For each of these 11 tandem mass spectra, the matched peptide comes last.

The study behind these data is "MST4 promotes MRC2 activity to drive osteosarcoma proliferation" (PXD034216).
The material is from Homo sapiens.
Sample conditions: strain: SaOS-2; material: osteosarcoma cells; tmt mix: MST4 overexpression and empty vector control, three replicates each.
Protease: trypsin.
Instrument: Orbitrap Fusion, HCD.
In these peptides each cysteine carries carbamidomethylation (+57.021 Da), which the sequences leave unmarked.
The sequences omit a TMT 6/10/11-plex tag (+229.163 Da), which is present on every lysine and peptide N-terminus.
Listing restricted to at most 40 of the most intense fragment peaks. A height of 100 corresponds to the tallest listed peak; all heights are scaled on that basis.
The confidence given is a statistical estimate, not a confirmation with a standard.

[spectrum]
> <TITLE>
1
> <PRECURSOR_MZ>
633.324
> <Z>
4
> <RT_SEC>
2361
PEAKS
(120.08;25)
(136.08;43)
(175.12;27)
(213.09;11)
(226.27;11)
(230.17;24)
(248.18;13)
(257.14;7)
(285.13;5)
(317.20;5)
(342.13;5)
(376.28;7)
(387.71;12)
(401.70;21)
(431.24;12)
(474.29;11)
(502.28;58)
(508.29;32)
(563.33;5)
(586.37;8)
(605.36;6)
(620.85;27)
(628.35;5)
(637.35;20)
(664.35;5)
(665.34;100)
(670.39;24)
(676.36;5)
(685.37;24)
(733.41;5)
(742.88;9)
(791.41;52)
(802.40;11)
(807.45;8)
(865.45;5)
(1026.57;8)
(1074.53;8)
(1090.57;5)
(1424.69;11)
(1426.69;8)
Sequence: SNAYHFPDEPYKDGYIR
How sure: 99%
Modifications: only the fixed ones
Fragment annotation:
120.08  F immonium
136.08  Y immonium
175.12  y1
213.09  internal PD
230.17  intact tag
257.14  internal HF-CO
285.13  internal HF
317.20  b1
342.13  internal PDE
401.70  b5^2+
431.24  b2
474.29  a3
502.28  b3
508.29  y4
620.85  y8^2+
637.35  a4
665.34  b4
676.36  y9-H2O^2+
685.37  y9^2+
733.41  internal PYKD
742.88  y10^2+
791.41  y11^2+
802.40  b5

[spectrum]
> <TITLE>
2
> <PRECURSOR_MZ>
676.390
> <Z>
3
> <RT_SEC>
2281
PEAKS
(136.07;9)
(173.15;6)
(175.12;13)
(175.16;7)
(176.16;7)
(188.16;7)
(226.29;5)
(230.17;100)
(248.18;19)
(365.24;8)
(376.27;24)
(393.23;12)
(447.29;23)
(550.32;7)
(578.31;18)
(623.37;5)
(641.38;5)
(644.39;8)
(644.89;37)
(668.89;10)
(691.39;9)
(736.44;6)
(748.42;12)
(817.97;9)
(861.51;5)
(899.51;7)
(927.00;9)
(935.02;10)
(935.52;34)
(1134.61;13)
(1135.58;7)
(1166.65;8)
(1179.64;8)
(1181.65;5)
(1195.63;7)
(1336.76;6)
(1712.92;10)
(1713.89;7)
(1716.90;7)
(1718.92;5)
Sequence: YGQLGLGTDCKK
How sure: 99%
Modifications: only the fixed ones
Fragment annotation:
136.07  Y immonium
230.17  intact tag
365.24  a1
376.27  y1
393.23  b1
447.29  y3^2+
550.32  a3
578.31  b3
668.89  y8^2+
691.39  b4
748.42  b5
817.97  y11^2+
861.51  b6
1134.61  b9
1166.65  y6
1336.76  y8

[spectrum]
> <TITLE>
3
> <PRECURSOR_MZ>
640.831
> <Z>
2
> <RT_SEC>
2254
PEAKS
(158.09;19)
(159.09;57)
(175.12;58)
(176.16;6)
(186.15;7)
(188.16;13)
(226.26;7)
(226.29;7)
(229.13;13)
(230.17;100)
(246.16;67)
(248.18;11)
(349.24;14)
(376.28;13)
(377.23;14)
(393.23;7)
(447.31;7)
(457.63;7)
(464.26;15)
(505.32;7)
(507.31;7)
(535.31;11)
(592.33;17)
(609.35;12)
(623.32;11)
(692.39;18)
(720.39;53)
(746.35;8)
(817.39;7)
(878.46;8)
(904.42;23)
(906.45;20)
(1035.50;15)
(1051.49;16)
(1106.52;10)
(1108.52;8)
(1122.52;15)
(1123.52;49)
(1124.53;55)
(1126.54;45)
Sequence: FSAGQWEAR
How sure: 99%
Modifications: only the fixed ones
Fragment annotation:
158.09  y1-NH3
159.09  W immonium
175.12  y1
229.13  y2-NH3
230.17  intact tag
246.16  y2
349.24  a1
377.23  b1
464.26  b2
507.31  a3
535.31  b3
592.33  b4
692.39  a5
720.39  b5
746.35  y6
817.39  y7
904.42  y8
906.45  b6
1035.50  b7

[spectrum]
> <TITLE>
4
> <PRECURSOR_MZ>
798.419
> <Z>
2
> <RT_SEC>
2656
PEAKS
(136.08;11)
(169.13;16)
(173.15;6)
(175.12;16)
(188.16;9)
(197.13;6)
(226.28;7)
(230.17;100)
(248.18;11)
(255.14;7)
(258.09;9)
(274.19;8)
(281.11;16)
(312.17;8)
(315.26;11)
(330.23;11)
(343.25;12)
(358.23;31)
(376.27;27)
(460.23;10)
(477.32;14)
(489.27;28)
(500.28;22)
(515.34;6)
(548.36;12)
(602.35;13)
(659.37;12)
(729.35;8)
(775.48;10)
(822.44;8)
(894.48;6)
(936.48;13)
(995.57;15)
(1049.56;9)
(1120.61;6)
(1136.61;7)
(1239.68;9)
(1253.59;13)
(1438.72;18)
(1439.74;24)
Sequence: IAETYSIEMGPR
How sure: 90%
Modifications: only the fixed ones
Fragment annotation:
136.08  Y immonium
175.12  y1
230.17  intact tag
255.14  y2-NH3
312.17  y3-NH3
315.26  a1
343.25  b1
460.23  y4
515.34  a3
894.48  b6
1136.61  b8
1253.59  y11

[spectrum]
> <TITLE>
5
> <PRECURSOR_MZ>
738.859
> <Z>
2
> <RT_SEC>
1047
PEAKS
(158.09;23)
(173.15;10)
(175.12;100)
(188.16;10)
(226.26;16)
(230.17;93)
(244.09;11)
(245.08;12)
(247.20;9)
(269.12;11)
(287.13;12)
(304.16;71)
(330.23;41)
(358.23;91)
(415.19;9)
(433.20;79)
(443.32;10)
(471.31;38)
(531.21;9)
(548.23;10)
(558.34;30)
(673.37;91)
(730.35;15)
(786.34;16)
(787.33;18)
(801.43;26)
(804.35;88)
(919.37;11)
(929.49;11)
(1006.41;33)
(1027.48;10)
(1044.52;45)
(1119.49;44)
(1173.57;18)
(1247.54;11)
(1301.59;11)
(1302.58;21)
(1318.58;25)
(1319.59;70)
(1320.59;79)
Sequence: QLSDQQDEER
How sure: 99%
Modifications: only the fixed ones
Fragment annotation:
158.09  y1-NH3
175.12  y1
230.17  intact tag
244.09  internal DQ
245.08  internal DE
287.13  y2-NH3
304.16  y2
330.23  a1
358.23  b1
415.19  y3-H2O
433.20  y3
443.32  a2
471.31  b2
531.21  y4-NH3
548.23  y4
558.34  b3
673.37  b4
730.35  precursor-NH3^2+
786.34  y6-H2O
787.33  y6-NH3
801.43  b5
804.35  y6
919.37  y7
929.49  b6
1006.41  y8
1027.48  b7-NH3
1044.52  b7
1119.49  y9
1173.57  b8

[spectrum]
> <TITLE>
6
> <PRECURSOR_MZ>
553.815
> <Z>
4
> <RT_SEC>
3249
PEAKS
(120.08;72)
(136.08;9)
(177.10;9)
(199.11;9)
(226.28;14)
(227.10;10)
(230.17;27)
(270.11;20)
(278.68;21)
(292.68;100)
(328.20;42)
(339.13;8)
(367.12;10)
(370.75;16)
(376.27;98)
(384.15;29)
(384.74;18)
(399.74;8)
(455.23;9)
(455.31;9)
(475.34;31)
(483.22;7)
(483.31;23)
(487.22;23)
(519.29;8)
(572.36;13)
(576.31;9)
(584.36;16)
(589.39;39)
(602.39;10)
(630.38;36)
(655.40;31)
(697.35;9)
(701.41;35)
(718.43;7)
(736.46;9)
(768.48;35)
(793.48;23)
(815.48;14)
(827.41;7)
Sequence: GPVFAPPYEPLPENVK
How sure: 99%
Modifications: only the fixed ones
Fragment annotation:
120.08  F immonium
136.08  Y immonium
199.11  internal EP-CO
227.10  internal EP
230.17  intact tag
376.27  y1
475.34  y2
483.31  b3
487.22  internal PPYE
572.36  y3-NH3
589.39  y3
602.39  a4
630.38  b4
701.41  b5
718.43  y4
815.48  y5

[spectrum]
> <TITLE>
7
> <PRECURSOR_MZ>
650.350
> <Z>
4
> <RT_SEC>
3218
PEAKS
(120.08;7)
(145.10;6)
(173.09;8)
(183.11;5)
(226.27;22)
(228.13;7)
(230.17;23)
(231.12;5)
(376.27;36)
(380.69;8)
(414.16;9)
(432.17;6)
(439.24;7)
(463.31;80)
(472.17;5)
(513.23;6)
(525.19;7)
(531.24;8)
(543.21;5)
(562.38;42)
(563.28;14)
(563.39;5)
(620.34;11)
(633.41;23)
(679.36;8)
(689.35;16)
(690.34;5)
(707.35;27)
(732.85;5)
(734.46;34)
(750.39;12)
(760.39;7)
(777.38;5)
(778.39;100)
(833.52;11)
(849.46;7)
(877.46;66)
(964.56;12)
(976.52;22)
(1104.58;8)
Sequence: FADGSAVVQSGDTAVMVTAVSK
How sure: 99%
Modifications: only the fixed ones
Fragment annotation:
120.08  F immonium
145.10  internal TA-CO
173.09  internal TA
228.13  internal VQ
230.17  intact tag
231.12  internal VM
376.27  y1
463.31  y2
562.38  y3
633.41  y4
679.36  a5
689.35  b5-H2O
707.35  b5
734.46  y5
760.39  b6-H2O
778.39  b6
833.52  y6
849.46  a7
877.46  b7
964.56  y7
976.52  b8
1104.58  b9

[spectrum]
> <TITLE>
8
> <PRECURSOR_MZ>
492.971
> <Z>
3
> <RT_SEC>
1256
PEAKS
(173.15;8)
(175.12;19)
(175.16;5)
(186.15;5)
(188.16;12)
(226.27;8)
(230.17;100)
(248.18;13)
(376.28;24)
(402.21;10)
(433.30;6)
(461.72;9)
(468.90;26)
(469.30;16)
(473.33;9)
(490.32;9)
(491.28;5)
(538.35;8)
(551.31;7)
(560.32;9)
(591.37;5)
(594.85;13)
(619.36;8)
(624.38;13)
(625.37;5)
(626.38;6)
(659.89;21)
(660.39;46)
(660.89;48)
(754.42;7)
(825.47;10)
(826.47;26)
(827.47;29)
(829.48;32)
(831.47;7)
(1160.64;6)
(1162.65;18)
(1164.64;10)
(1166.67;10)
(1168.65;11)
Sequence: GDKVENK
How sure: 90%
Modifications: only the fixed ones
Fragment annotation:
230.17  intact tag
376.28  y1
402.21  b2
490.32  y2
538.35  y5^2+
551.31  b6^2+
619.36  y3

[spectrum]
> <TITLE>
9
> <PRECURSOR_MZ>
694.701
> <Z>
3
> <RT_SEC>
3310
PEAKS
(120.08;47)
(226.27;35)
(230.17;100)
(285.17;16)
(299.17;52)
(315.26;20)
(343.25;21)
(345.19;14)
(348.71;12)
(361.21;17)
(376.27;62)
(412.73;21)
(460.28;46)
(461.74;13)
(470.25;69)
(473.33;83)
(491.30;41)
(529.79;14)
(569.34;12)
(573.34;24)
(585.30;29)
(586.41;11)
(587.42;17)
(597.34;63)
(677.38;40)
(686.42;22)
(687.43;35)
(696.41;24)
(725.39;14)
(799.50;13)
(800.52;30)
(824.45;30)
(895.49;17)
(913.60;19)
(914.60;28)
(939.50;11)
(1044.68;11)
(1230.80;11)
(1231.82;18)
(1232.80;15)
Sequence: MVHVQDFTAFWDK
How sure: 99%
Modifications: only the fixed ones
Fragment annotation:
120.08  F immonium
230.17  intact tag
299.17  b3^2+
348.71  b4^2+
361.21  b1
376.27  y1
412.73  b5^2+
460.28  b2
461.74  b6-NH3^2+
470.25  b6^2+
491.30  y2
569.34  a3
585.30  b8-H2O^2+
597.34  b3
677.38  y3
696.41  b4
895.49  y5
939.50  b6

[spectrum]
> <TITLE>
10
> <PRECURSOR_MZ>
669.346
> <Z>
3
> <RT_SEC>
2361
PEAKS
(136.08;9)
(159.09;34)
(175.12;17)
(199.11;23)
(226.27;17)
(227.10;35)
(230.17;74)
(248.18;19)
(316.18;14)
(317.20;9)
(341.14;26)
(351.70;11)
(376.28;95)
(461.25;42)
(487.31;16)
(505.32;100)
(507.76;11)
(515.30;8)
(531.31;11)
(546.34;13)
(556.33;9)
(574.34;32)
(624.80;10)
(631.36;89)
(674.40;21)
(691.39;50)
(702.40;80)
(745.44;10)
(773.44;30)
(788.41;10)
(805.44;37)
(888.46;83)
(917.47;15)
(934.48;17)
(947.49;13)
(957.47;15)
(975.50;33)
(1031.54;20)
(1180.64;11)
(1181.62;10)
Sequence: SGSIGAADSPENWEK
How sure: 99%
Modifications: only the fixed ones
Fragment annotation:
159.09  W immonium
199.11  internal PE-CO
227.10  internal PE
230.17  intact tag
317.20  b1
341.14  internal PEN
376.28  y1
461.25  b3
487.31  y2-H2O
505.32  y2
507.76  y6-NH3^2+
546.34  a4
556.33  b4-H2O
574.34  b4
631.36  b5
674.40  a6
691.39  y3
702.40  b6
745.44  a7
773.44  b7
788.41  y4-NH3
805.44  y4
888.46  b8
917.47  y5-NH3
934.48  y5
957.47  b9-H2O
975.50  b9
1031.54  y6

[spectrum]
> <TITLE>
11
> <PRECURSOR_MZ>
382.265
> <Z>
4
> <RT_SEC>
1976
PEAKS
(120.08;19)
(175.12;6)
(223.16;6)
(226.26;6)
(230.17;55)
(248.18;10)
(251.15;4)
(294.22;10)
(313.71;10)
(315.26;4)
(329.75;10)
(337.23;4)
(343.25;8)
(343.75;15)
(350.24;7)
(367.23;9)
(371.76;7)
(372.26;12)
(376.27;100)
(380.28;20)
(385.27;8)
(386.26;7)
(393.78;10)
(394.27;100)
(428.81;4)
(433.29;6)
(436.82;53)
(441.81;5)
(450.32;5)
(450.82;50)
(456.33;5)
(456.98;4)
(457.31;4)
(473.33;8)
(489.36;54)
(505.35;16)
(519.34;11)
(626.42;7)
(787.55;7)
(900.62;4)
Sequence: KVTLHIK
How sure: 99%
Modifications: only the fixed ones
Fragment annotation:
223.16  internal LH-CO
230.17  intact tag
251.15  internal LH
294.22  b1^2+
313.71  y3^2+
343.75  b2^2+
376.27  y1
385.27  b3-H2O^2+
394.27  b3^2+
441.81  b4-H2O^2+
450.82  b4^2+
489.36  y2
519.34  b5^2+
626.42  y3
787.55  b3
900.62  b4